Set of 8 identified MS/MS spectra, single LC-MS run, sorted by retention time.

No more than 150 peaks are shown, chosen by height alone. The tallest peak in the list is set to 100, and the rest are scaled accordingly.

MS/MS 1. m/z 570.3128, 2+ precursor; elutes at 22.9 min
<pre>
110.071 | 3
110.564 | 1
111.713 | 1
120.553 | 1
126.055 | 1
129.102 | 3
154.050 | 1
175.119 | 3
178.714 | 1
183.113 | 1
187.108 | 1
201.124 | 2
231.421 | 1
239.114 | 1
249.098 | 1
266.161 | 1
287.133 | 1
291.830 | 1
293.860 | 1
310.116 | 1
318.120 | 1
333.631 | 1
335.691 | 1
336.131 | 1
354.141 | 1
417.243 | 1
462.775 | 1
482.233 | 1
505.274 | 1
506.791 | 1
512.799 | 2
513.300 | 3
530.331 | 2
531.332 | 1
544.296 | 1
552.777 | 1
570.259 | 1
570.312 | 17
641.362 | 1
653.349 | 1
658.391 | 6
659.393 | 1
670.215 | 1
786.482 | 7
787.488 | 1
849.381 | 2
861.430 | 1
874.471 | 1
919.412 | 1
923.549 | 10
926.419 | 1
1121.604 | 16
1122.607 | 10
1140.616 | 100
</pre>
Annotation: 175.119 (y1 +R) | 417.243 (y3 +LE) | 530.331 (y4 +L) | 658.391 (y5 +Q) | 786.482 (y6 +K) | 923.549 (y7 +H) | 512.799 (y8++ +T) | 354.141 (b3 +DTH) | 482.233 (b4 +K) | 287.133 (y2-NH3) | 513.300 (y4-NH3) | 641.362 (y5-NH3) | 336.131 (b3-H2O) | 570.312 (p++) | 110.071 (immonium H) | 531.332 (y4 13C) | 659.393 (y5 13C) | 787.488 (y6 13C)
Proposed peptide: DTHKQLLER
ID confidence: very strong, 99%

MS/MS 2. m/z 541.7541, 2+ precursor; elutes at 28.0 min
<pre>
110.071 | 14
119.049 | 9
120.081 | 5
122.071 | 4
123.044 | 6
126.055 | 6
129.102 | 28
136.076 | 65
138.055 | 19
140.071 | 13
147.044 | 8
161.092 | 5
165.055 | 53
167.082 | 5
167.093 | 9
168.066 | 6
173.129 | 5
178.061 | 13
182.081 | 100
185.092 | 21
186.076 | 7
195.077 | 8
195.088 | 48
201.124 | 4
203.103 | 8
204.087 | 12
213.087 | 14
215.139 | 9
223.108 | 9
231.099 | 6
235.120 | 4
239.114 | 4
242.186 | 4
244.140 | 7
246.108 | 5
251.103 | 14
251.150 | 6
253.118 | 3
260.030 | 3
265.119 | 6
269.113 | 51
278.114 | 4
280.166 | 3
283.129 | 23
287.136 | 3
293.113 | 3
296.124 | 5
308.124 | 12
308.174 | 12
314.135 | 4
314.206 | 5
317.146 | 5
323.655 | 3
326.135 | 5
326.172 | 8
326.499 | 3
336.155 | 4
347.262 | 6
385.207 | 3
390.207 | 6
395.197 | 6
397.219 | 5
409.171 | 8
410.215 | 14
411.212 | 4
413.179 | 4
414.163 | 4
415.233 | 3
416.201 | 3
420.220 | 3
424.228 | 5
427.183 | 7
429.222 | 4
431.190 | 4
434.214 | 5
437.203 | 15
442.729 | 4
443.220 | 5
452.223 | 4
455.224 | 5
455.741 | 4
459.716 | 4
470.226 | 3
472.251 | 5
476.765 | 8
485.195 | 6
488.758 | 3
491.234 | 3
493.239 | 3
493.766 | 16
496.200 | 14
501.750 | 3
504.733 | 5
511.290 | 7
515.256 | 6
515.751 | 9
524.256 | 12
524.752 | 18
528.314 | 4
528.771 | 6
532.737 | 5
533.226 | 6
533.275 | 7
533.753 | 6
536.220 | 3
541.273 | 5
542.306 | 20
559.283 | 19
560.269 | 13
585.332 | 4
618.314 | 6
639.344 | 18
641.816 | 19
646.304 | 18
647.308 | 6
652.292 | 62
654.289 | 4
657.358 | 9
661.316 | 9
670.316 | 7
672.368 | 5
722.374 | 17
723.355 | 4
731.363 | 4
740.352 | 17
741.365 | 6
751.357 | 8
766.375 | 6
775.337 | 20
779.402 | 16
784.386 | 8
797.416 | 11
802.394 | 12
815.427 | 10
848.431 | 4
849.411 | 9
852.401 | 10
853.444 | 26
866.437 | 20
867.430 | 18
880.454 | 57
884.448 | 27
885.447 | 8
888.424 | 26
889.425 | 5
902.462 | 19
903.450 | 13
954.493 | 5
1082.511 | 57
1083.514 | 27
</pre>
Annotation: 253.118 (y2 +SF) | 437.203 (y4 +PS) | 775.337 (y7 +SNH) | 888.424 (y8 +I) | 195.088 (b2 +GH) | 308.174 (b3 +I) | 646.304 (b6 +SNH) | 323.655 (b6++) | 504.733 (y9-NH3++) | 491.234 (b5-H2O) | 167.093 (a2) | 618.314 (a6) | 110.071 (immonium H) | 120.081 (immonium F) | 647.308 (b6 13C) | 889.425 (y8 13C)
Proposed peptide: GHISNHPSSF
ID confidence: strong, 90%

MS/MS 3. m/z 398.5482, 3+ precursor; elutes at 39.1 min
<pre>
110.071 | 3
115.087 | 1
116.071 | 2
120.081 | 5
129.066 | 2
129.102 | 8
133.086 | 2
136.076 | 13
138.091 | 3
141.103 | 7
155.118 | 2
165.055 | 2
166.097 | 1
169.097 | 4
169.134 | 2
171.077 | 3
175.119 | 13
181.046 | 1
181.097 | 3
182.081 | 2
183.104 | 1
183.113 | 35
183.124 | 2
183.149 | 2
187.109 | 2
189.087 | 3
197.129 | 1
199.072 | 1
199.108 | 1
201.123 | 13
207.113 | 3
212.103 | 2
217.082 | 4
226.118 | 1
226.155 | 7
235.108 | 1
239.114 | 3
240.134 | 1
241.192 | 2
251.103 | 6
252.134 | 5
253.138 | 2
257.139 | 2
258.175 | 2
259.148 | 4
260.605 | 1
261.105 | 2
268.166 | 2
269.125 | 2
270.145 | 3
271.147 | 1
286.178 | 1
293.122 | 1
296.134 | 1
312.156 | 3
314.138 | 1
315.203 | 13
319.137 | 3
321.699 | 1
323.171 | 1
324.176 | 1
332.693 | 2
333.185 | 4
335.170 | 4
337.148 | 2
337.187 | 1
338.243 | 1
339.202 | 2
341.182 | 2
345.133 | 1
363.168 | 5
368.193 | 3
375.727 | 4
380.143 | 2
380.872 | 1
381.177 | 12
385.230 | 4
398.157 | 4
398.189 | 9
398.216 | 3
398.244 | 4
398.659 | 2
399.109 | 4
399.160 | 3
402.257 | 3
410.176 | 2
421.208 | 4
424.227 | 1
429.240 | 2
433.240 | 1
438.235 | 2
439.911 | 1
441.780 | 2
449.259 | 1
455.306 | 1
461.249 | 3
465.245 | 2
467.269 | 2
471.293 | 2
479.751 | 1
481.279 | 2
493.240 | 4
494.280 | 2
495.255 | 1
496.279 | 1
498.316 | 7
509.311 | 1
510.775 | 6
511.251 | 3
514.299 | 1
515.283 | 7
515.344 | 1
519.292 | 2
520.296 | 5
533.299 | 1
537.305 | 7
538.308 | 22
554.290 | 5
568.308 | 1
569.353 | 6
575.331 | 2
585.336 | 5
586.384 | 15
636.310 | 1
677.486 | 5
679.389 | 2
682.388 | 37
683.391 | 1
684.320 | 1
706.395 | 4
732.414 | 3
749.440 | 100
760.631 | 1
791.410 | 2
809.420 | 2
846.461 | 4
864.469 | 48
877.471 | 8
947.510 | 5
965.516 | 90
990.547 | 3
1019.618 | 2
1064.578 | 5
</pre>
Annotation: 175.119 (y1 +R) | 402.257 (y3 +AR) | 515.344 (y4 +I) | 258.175 (y4++) | 586.384 (y5 +A) | 749.440 (y6 +Y) | 864.469 (y7 +D) | 965.516 (y8 +T) | 1064.578 (y9 +V) | 385.230 (y3-NH3) | 498.316 (y4-NH3) | 569.353 (y5-NH3) | 732.414 (y6-NH3) | 846.461 (y7-H2O) | 424.227 (y7-NH3++) | 947.510 (y8-H2O) | 312.156 (b3-H2O) | 201.123 (a2) | 189.087 (TD-CO internal) | 199.072 (TD-H2O internal) | 207.113 (YA-CO internal) | 217.082 (TD internal) | 235.108 (YA internal) | 380.143 (TDY internal) | 136.076 (immonium Y)
Proposed peptide: EVTDYAIARR
ID confidence: very strong, 99%

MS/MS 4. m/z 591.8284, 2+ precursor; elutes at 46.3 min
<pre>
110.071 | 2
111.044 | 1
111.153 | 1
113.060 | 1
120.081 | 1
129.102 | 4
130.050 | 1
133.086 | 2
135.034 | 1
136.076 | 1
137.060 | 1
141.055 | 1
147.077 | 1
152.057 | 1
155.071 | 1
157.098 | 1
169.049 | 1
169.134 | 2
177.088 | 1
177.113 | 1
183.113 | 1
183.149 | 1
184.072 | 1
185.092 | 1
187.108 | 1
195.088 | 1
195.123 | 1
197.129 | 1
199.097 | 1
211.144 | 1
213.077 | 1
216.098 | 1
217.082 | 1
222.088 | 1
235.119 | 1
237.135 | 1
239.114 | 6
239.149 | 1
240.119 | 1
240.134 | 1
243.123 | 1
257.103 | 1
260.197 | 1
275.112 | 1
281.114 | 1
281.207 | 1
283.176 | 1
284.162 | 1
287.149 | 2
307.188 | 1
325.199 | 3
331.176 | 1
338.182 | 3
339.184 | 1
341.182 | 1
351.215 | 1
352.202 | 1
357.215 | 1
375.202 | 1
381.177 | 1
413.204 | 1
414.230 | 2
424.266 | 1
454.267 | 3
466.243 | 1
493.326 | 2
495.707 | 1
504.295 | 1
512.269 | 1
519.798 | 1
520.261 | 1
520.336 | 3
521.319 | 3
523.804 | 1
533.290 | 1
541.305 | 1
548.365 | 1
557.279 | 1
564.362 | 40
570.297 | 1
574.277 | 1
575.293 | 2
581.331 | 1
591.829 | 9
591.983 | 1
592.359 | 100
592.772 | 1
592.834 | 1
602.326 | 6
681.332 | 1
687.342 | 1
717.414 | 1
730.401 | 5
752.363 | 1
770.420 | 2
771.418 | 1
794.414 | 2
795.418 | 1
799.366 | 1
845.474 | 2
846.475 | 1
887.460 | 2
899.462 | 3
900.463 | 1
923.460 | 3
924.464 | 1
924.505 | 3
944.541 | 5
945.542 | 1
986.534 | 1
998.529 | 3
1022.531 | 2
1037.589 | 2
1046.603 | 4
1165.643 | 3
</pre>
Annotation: 260.197 (y2 +KL) | 717.414 (y6) | 845.474 (y7 +Q) | 944.541 (y8 +V) | 541.305 (y9++ +H) | 239.114 (b2 +TH) | 338.182 (b3 +V) | 466.243 (b4 +Q) | 681.332 (b6 +SQ) | 794.414 (b7 +L) | 923.460 (b8 +E) | 591.829 (p++) | 110.071 (immonium H) | 240.119 (b2 13C) | 339.184 (b3 13C) | 795.418 (b7 13C) | 846.475 (y7 13C) | 924.464 (b8 13C) | 945.542 (y8 13C)
Proposed peptide: THVQSQLEKL
ID confidence: very strong, 99%

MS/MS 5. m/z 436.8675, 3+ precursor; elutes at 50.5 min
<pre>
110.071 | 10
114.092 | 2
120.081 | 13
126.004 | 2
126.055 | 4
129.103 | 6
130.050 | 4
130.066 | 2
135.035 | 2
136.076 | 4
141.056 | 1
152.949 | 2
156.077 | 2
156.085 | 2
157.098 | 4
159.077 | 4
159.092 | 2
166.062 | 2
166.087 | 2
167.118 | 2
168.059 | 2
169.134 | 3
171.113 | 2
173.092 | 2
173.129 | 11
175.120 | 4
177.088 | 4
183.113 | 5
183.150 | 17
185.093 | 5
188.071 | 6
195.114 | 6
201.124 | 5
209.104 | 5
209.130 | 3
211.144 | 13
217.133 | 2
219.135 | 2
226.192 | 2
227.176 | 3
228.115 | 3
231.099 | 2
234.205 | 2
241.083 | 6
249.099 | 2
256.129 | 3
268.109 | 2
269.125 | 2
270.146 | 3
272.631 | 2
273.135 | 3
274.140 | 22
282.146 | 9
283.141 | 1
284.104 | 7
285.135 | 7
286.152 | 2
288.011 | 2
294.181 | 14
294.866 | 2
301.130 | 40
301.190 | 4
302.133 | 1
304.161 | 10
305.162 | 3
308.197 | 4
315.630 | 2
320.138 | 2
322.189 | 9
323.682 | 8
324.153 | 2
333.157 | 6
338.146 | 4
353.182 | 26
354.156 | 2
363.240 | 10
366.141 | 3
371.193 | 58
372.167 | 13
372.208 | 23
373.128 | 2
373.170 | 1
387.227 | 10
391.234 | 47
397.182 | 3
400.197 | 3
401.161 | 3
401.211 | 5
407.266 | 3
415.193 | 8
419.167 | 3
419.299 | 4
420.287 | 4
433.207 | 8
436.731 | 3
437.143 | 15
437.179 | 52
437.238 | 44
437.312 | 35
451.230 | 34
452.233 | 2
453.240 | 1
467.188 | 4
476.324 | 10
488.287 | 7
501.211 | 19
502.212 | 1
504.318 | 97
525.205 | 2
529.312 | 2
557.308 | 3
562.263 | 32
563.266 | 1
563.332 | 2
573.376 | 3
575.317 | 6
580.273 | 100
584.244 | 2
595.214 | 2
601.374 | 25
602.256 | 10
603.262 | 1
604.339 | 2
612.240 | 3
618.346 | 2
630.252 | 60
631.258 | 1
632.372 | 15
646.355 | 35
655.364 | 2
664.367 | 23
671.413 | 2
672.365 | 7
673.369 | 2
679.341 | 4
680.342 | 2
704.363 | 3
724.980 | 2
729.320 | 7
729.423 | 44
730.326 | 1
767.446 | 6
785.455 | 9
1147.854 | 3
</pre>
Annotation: 166.087 (y1 +F) | 322.189 (y2 +R) | 451.230 (y3 +E) | 580.273 (y4 +E) | 679.341 (y5 +V) | 301.130 (b2 +YH) | 372.167 (b3 +A) | 501.211 (b4 +E) | 630.252 (b5 +E) | 315.630 (b5++) | 729.320 (b6 +V) | 562.263 (y4-H2O) | 354.156 (b3-H2O) | 612.240 (b5-H2O) | 273.135 (a2) | 602.256 (a5) | 320.138 (HAE-H2O internal) | 338.146 (HAE internal) | 397.182 (EER-H2O internal) | 415.193 (EER internal) | 467.188 (HAEE internal) | 110.071 (immonium H) | 120.081 (immonium F) | 136.076 (immonium Y) | 302.133 (b2 13C) | 373.170 (b3 13C) | 452.233 (y3 13C) | 453.240 (y3 13C2) | 502.212 (b4 13C) | 563.266 (y4-H2O 13C) | 603.262 (a5 13C) | 631.258 (b5 13C) | 680.342 (y5 13C) | 730.326 (b6 13C)
Proposed peptide: YHAEEVEERF
ID confidence: very strong, 99%
Probably mixed in: IPPPVPPSA, 2+, precursor 437.76. Ions: 177.088 (y2) | 211.144 (b2) | 274.140 (y3) | 308.197 (b3) | 371.193 (y4) | 504.318 (b5) | 601.374 (b6) | 664.367 (y7) | 785.455 (b8)

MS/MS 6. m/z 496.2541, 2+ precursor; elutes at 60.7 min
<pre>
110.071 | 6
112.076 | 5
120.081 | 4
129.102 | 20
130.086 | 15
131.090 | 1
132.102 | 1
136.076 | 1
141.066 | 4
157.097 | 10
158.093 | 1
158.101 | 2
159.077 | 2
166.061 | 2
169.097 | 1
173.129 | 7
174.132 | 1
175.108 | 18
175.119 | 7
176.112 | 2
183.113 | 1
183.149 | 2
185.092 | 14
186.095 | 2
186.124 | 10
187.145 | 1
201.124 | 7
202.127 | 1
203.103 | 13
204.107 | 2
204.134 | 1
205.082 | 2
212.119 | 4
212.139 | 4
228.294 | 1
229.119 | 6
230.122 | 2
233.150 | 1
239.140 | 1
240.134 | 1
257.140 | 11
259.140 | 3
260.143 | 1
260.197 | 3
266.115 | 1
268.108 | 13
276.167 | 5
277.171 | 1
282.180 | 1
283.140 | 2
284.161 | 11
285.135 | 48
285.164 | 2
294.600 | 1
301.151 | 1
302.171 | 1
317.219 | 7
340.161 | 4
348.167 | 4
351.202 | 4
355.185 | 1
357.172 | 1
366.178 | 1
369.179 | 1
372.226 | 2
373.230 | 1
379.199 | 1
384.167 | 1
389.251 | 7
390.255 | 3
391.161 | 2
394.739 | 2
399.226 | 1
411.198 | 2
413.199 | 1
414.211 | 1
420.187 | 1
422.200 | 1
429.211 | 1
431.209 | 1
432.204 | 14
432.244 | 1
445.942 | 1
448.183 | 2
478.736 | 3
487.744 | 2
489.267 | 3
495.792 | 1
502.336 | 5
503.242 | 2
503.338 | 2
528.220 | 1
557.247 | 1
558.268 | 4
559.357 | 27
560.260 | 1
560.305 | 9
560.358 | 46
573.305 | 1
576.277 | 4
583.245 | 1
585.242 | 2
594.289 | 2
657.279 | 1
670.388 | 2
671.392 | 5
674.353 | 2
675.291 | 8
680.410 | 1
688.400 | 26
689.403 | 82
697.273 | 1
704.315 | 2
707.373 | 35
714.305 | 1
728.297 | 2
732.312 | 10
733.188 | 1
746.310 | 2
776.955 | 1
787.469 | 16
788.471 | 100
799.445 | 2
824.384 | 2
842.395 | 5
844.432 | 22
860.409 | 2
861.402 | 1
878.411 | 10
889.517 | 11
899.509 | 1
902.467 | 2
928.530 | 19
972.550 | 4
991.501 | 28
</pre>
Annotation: 132.102 (y1 +L) | 260.197 (y2 +K) | 317.219 (y3 +G) | 432.244 (y4 +D) | 489.267 (y5 +G) | 560.305 (y6 +A) | 707.373 (y7 +F) | 844.432 (y8 +H) | 285.135 (b2 +FH) | 432.204 (b3 +F) | 503.242 (b4 +A) | 560.260 (b5 +G) | 675.291 (b6 +D) | 732.312 (b7 +G) | 860.409 (b8 +K) | 657.279 (b6-H2O) | 714.305 (b7-H2O) | 842.395 (b8-H2O) | 257.140 (a2) | 704.315 (a7) | 487.744 (p-NH3++) | 991.501 (p) | 301.151 (DGK internal) | 391.161 (FAGD internal) | 110.071 (immonium H) | 120.081 (immonium F)
Proposed peptide: FHFAGDGKL
ID confidence: very strong, 99%
Probably mixed in: TTVEGLITR, 2+, precursor 495.29. Ions: 175.119 (y1) | 203.103 (b2) | 276.167 (y2) | 302.171 (b3) | 389.251 (y3) | 502.336 (y4) | 559.357 (y5) | 688.400 (y6) | 787.469 (y7)

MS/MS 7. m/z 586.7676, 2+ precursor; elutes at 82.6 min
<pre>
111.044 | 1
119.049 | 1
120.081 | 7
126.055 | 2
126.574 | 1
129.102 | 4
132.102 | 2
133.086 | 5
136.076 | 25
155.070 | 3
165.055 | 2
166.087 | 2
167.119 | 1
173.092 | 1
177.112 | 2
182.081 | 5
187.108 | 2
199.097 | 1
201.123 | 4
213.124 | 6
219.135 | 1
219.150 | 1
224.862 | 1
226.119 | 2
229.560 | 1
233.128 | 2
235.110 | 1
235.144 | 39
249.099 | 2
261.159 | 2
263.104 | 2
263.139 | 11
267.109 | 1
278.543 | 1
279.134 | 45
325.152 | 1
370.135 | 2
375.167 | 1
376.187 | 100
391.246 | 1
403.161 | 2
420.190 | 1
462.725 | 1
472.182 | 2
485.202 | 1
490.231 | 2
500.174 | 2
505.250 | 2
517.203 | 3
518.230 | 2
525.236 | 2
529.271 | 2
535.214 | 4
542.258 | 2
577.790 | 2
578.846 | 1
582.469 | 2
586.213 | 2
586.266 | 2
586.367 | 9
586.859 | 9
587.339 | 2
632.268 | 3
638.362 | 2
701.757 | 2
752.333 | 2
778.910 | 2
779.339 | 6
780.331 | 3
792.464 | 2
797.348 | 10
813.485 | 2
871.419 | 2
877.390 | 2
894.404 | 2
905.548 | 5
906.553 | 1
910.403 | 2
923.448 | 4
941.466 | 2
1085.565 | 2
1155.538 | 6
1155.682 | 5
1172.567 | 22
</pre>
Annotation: 182.081 (y1 +Y) | 279.134 (y2 +P) | 376.187 (y3 +P) | 490.231 (y4 +N) | 910.403 (y8) | 263.139 (b2 +YV) | 525.236 (b4 +FD) | 797.348 (b7 +GTN) | 894.404 (b8 +P) | 779.339 (b7-H2O) | 235.144 (a2) | 235.110 (FD-CO internal) | 263.104 (FD internal) | 120.081 (immonium F) | 136.076 (immonium Y)
Proposed peptide: YVFDGTNPPY
ID confidence: very strong, 99%

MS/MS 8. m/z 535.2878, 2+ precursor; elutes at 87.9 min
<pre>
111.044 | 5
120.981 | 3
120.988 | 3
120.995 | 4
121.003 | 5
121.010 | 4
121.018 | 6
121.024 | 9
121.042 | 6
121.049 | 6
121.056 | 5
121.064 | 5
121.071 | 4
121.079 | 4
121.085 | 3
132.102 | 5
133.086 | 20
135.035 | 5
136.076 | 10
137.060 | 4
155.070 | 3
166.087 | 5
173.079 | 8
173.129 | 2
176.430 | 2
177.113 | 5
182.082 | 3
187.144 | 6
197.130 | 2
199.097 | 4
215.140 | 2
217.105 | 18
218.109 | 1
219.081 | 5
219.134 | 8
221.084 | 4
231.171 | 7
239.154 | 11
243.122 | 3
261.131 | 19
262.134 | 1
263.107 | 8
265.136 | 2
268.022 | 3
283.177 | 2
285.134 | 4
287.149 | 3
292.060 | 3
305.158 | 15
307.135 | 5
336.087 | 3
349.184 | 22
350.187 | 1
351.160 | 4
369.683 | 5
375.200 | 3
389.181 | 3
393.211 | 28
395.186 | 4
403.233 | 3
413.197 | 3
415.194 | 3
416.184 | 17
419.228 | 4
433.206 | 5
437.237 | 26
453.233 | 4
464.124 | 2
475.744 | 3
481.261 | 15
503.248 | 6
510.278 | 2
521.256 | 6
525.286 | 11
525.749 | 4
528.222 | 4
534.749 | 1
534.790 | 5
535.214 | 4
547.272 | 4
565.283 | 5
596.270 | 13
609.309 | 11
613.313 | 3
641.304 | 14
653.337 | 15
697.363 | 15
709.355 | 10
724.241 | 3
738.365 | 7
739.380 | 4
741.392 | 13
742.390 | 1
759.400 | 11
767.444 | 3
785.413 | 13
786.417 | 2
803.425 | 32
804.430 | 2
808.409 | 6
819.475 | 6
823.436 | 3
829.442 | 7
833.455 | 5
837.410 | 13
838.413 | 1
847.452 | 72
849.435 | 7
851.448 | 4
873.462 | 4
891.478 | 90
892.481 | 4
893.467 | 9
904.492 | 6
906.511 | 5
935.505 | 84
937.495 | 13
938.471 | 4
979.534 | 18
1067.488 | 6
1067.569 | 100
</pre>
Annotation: 132.102 (y1 +I) | 219.134 (y2 +S) | 285.134 (b2 +FH) | 413.197 (b3 +Q) | 528.222 (b4 +D) | 641.304 (b5 +L) | 738.365 (b6 +P) | 369.683 (b6++) | 851.448 (b7 +L) | 938.471 (b8 +S) | 767.444 (y7-H2O) | 904.492 (y8-H2O) | 453.233 (y8-NH3++) | 395.186 (b3-H2O) | 613.313 (a5)
Proposed peptide: FHQDLPLSI
ID confidence: strong, 90%

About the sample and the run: Source organism: Homo sapiens. Experimental condition: material: primary tumor tissue (colon); clinical group: colorectal adenocarcinoma; extract: HLA class I peptides (W6/32 immunoprecipitation). The peptides were analyzed without enzymatic digestion. Measurements were performed with Orbitrap Ascend as the instrument.